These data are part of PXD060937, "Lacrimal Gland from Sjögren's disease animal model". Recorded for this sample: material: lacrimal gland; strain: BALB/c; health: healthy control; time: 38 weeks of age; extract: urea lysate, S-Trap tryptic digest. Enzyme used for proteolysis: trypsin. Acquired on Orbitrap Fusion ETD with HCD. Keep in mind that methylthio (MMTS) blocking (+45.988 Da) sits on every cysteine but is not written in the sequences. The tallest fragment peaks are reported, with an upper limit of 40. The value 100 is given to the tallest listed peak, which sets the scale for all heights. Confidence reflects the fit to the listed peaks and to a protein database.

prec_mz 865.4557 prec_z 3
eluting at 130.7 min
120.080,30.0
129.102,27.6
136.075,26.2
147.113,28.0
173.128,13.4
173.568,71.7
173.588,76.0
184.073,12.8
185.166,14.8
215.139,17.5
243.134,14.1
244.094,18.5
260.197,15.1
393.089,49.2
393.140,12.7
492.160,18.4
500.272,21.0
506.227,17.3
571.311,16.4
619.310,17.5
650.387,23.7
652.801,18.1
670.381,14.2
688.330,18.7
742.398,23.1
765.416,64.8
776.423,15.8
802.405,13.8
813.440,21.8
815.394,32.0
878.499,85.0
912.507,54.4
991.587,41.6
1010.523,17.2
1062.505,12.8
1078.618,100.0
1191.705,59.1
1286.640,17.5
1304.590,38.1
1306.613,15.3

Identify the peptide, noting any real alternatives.
#1 IEKELEAVCQDVLSLLDNYLIK (prob. 0.99)

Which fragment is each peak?
y(1) 147.113; y(2) 260.197; y(5) 650.387; y(6) 765.416; y(7) 878.499; y(8) 991.587; y(9) 1078.618; y(10) 1191.705; b(2) 243.134; b(4) 500.272; b(6) 742.398; b(7) 813.440; b(8) 912.507; b(11) 1304.590; b(11) 2+ 652.801; y(1)-H2O 129.102; a(2) 215.139; int(QD) 244.094; int(CQD) 393.089; int(DNY) 393.140; int(VCQD) 492.160; int(LDNY) 506.227; Imm-Y 136.075

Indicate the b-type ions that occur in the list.
b2, b4, b6, b7, b8 and b11.

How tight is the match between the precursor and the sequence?
Theory gives m/z 865.4534; the error is then +2.7 ppm.